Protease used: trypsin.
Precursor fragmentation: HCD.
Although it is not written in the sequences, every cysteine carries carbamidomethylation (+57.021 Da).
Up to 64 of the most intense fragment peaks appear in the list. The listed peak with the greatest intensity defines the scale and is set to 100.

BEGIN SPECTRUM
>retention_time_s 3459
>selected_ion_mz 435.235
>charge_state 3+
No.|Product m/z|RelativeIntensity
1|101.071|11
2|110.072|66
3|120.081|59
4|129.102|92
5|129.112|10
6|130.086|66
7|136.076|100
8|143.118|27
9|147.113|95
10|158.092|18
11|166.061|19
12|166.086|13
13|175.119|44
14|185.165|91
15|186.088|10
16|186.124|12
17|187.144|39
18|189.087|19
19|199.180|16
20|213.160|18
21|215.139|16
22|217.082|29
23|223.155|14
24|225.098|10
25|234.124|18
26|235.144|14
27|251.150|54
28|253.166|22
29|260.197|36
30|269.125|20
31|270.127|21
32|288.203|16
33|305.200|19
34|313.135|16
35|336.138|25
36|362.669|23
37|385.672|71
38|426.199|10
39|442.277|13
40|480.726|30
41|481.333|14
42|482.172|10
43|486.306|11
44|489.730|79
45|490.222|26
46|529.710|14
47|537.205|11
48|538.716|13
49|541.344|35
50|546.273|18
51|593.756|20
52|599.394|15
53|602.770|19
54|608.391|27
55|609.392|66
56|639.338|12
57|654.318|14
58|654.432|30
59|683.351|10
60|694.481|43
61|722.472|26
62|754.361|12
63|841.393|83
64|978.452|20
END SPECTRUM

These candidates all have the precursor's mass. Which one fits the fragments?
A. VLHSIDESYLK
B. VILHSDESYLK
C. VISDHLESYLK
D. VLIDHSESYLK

Answer B: VILHSDESYLK. b and y ions matched in the spectrum: 6 for A, 9 for B, 5 for C and 7 for D.

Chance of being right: 0.99
Interpreted peaks: 136.076 is immonium Y, 147.113 is y1+, 129.102 is y1-H2O+, 185.165 is a2+, 841.393 is y7+, 489.730 is y8++, 130.086 is y1-NH3+, 110.072 is immonium H, 260.197 is y2+, 480.726 is y8-H2O++, 978.452 is y8+, 546.273 is y9++, 213.160 is b2+, 639.338 is y5+, 754.361 is y6+